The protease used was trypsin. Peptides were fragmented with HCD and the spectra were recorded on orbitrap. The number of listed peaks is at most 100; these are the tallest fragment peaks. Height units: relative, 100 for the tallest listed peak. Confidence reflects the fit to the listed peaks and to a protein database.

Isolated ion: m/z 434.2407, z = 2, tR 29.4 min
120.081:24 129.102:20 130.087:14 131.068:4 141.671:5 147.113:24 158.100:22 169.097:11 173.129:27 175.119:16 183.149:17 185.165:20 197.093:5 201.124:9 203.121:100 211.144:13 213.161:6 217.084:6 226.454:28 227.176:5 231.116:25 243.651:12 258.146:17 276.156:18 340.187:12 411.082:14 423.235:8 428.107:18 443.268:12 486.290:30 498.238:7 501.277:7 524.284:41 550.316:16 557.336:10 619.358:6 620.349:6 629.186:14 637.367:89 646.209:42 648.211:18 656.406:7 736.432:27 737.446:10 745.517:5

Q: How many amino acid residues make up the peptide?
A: Residues: 7.

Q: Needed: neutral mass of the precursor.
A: 866.467 Da, the result of (m/z minus 1.00728) times 2.

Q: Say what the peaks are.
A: imm F 120.081, y1 175.119, internal-VL-CO 185.165, a2 203.121, internal-VL 213.161, b2 231.116, y3 423.235, y4 524.284, y5-H2O 619.358, y5 637.367, y6 736.432

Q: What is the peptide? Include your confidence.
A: {"MVLTTFR": "98%"}

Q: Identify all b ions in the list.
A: b2.

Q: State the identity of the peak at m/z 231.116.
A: Assignment for m/z 231.116: b2, i.e. the first 2 residues (MV), charge 1+.